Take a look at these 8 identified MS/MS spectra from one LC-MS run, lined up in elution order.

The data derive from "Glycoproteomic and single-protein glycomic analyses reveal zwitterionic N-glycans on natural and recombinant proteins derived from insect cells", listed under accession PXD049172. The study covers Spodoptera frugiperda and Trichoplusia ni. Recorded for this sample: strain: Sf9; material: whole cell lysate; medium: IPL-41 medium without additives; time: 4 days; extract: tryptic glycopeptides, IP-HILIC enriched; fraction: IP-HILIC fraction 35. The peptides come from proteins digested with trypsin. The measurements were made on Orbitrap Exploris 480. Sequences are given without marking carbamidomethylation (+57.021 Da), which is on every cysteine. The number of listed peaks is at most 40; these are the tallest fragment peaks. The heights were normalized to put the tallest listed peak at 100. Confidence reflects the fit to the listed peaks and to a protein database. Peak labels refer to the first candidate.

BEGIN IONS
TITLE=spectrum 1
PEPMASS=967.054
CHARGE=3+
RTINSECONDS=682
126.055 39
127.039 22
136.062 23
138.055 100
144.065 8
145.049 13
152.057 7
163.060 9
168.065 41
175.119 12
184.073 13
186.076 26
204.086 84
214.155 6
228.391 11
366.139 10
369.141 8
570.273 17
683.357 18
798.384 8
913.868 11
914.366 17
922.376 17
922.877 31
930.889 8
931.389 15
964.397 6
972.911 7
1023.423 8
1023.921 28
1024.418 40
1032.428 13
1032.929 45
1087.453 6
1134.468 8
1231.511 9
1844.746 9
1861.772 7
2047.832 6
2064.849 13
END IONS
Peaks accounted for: HexNAc fragment 138.055, HexNAc 204.086, HexNAc-2H2O 168.065, HexNAc-H2O 186.076, y6 683.357, y5 570.273, Y0 2+ isotope 931.389, Y1 2+ 1032.428, y1 175.119, HexHexNAc 366.139, y11 1231.511, HexNAc fragment 144.065, Y0 2+ 930.889, y7 798.384, y9 1087.453, a2 214.155
Rank 1: QLCNNGSCEDIGNSHR with an N-glycan of about 1038 Da, composition not settled, 90%
Precursor neutral mass: 2898.140 Da

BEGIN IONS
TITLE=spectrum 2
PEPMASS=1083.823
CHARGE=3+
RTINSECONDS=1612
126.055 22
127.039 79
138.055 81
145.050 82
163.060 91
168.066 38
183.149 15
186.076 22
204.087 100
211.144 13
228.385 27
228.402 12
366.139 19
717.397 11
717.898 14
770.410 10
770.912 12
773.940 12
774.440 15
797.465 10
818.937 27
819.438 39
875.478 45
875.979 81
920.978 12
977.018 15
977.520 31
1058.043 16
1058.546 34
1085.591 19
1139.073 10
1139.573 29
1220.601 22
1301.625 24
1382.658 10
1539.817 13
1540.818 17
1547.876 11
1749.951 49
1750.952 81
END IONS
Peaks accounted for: HexNAc 204.087, Y1 isotope 1750.952, Y1 2+ isotope 875.979, HexNAc fragment 138.055, Y1 1749.951, Y1 2+ 875.478, b8-H2O 819.438, HexNAc-2H2O 168.066, Y3 2+ isotope 1058.546, Y2 2+ isotope 977.520, HexNAc-H2O 186.076, HexHexNAc 366.139, Y3 2+ 1058.043, Y2 2+ 977.018, Y0 2+ isotope 774.440, a2 183.149, y13 2+ isotope 717.898, b2 211.144, Y0 2+ 773.940, y13 2+ 717.397, y7 797.465, Y4 2+ 1139.073
Rank 1: IPPQTN[Glycan:HexNAc2Hex8]VSHVVTVR, 90%
Mods: an N-glycan of composition HexNAc2Hex8 on N6
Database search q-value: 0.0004
Precursor neutral mass: 3248.447 Da
Residues whose order the peaks leave open: P3-V7, S8-R14

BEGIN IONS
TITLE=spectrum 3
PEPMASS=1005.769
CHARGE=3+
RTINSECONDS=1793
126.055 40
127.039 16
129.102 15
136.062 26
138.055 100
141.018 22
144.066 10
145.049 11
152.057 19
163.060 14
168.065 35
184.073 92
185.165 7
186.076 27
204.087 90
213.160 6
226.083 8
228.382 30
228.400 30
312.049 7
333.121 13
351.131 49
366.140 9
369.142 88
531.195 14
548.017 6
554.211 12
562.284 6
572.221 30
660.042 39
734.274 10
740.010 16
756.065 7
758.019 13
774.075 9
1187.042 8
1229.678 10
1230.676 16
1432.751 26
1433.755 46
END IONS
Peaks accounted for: HexNAc fragment 138.055, HexNAc 204.087, Y1 isotope 1433.755, HexNAc-2H2O 168.065, HexNAc-H2O 186.076, Y1 1432.751, Y0 isotope 1230.676, y1-H2O 129.102, HexNAc fragment 144.066, Y0 1229.678, HexHexNAc 366.140, a2 185.165, y5 562.284, b2 213.160
Rank 1: IVEVN[Glycan:HexNAc4Hex6]LTAENK with an M+1 precursor, 90%
Mods: an N-glycan of composition HexNAc4Hex6 on N5
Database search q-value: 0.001
Precursor neutral mass: 3014.285 Da (M+1 peak)
Residues whose order the peaks leave open: I1-V2, E3-L6, T7-K11

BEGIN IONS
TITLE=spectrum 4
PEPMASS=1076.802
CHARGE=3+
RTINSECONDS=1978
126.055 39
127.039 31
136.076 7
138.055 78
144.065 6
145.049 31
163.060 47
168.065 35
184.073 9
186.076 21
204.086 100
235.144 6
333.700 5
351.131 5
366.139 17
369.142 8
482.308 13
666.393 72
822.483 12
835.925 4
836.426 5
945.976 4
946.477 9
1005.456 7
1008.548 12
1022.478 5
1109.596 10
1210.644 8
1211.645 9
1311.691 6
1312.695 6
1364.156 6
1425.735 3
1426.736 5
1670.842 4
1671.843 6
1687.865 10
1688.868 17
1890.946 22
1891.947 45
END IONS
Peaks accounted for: HexNAc 204.086, HexNAc fragment 138.055, y6 666.393, Y1 isotope 1891.947, HexNAc-2H2O 168.065, Y1 1890.946, HexNAc-H2O 186.076, Y0 isotope 1688.868, HexHexNAc 366.139, y4 482.308, y8 822.483, y10 1008.548, y11 1109.596, Y0 1687.865, y12 isotope 1211.645, y12 1210.644, immonium Y 136.076, b10-NH3 1005.456, y13 isotope 1312.695, a2 235.144, y13 1311.691, HexNAc fragment 144.065, b10 1022.478, y14 isotope 1426.736, y6 2+ 333.700, Y1 2+ 945.976, y14 1425.735
Rank 1: YVN[Glycan:HexNAc2Hex7]TTTGEGVPSPPIR, 90%
Mods: an N-glycan of composition HexNAc2Hex7 on N3
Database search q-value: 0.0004
Precursor neutral mass: 3227.384 Da
Residues whose order the peaks leave open: Y1-V2, G7-E8, G9-V10, P11-S12, P13-R16

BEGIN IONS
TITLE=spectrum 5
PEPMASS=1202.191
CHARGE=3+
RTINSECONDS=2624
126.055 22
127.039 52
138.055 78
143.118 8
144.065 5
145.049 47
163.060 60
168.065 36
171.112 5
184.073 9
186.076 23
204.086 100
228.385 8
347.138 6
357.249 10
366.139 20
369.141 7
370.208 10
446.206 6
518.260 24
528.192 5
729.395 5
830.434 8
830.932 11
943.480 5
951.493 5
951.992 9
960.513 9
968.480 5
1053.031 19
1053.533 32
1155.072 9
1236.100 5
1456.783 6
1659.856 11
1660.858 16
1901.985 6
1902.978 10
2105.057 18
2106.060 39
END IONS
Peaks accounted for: HexNAc 204.086, HexNAc fragment 138.055, Y1 isotope 2106.060, HexNAc-2H2O 168.065, Y1 2+ isotope 1053.533, HexNAc-H2O 186.076, HexHexNAc 366.139, Y1 2+ 1053.031, Y1 2105.057, Y0 isotope 1902.978, y3 357.249, y8 960.513, Y0 2+ isotope 951.992, a2 143.118, b5 446.206, Y0 1901.985, y13 1456.783, y8-NH3 943.480, b2 171.112, HexNAc fragment 144.065, Hex2HexNAc 528.192, Y0 2+ 951.493
Rank 1: AVSGMPTAN[Glycan:HexNAc2Hex8]ITTYTHPLK, 90%
Mods: an N-glycan of composition HexNAc2Hex8 on N9
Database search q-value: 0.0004
Precursor neutral mass: 3603.551 Da
Residues whose order the peaks leave open: A1-V2, S3-M5, P6-I10, T11-H15, P16-K18

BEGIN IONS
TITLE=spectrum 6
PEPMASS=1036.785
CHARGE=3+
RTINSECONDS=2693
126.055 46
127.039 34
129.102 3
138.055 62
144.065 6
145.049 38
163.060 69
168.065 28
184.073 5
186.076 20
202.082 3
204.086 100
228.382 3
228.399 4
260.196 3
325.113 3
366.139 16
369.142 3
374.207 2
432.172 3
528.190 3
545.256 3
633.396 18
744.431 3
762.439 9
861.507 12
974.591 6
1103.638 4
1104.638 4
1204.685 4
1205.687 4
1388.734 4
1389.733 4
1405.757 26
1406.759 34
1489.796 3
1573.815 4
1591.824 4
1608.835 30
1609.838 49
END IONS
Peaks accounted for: HexNAc 204.086, HexNAc fragment 138.055, Y1 isotope 1609.838, Y0 isotope 1406.759, Y1 1608.835, HexNAc-2H2O 168.065, Y0 1405.757, HexNAc-H2O 186.076, y5 633.396, HexHexNAc 366.139, y7 861.507, y6 762.439, y8 974.591, HexNAc fragment 144.065, b2-H2O 184.073, y9 isotope 1104.638, y10 isotope 1205.687, y9 1103.638, y10 1204.685, b2 202.082, b4 432.172, Hex2HexNAc 528.190, y2 260.196, b5 545.256, y6-H2O 744.431, y1-H2O 129.102, PYI internal 374.207
Rank 1: N[Glycan:HexNAc2Hex8]STEIVEPYILK, 90%
Mods: an N-glycan of composition HexNAc2Hex8 on N1
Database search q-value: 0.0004
Precursor neutral mass: 3107.333 Da
Residues whose order the peaks leave open: N1-S2, P8-I10, L11-K12

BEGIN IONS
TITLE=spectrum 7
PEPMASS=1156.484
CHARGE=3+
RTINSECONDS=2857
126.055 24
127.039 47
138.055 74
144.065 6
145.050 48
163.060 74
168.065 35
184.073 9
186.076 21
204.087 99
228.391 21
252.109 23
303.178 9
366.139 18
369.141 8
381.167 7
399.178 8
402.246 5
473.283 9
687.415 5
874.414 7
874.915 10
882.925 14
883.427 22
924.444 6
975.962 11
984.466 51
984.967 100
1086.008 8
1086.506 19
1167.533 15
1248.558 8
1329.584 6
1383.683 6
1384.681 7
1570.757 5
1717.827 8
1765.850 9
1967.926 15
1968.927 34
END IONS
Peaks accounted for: Y1 2+ isotope 984.967, HexNAc 204.087, HexNAc fragment 138.055, Y1 2+ 984.466, HexNAc-2H2O 168.065, b2 252.109, Y0 2+ isotope 883.427, HexNAc-H2O 186.076, Y2 2+ isotope 1086.506, HexHexNAc 366.139, Y1 1967.926, Y0 2+ 882.925, y3 303.178, y5 473.283, b3 399.178, Y2 2+ 1086.008, b3-H2O 381.167, HexNAc fragment 144.065, y7 687.415, y4 402.246
Rank 1: HNFWSYN[Glycan:HexNAc2Hex8]ETLAVAGR, 90%
Mods: an N-glycan of composition HexNAc2Hex8 on N7
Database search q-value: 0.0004
Precursor neutral mass: 3466.430 Da
Residues whose order the peaks leave open: H1-N2, W4-E8, T9-L10, A13-R15

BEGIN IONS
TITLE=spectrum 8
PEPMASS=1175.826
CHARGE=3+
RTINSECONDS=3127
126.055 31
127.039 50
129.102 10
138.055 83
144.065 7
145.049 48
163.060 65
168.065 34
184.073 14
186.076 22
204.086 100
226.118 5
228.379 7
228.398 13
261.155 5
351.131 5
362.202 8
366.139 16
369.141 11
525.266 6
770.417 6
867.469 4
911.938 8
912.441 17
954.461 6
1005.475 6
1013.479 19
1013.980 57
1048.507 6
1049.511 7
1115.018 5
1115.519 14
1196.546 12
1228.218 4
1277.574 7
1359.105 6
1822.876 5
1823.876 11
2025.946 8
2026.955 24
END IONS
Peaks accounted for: HexNAc 204.086, HexNAc fragment 138.055, HexNAc-2H2O 168.065, HexNAc-H2O 186.076, Y1 2+ 1013.479, HexHexNAc 366.139, y1-H2O 129.102, Y1 2025.946, Y0 2+ 911.938, y3 362.202, HexNAc fragment 144.065, y8 isotope 1049.511, y4 525.266, y8 1048.507, y2 261.155, Y2 2+ 1115.018, b2-H2O 226.118, Y0 1822.876
Rank 1: KDNFGN[Glycan:HexNAc2Hex8]VTQFFYTNK, 90%
Mods: an N-glycan of composition HexNAc2Hex8 on N6
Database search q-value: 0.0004
Precursor neutral mass: 3524.456 Da
Residues whose order the peaks leave open: K1-V7, T8-F11, N14-K15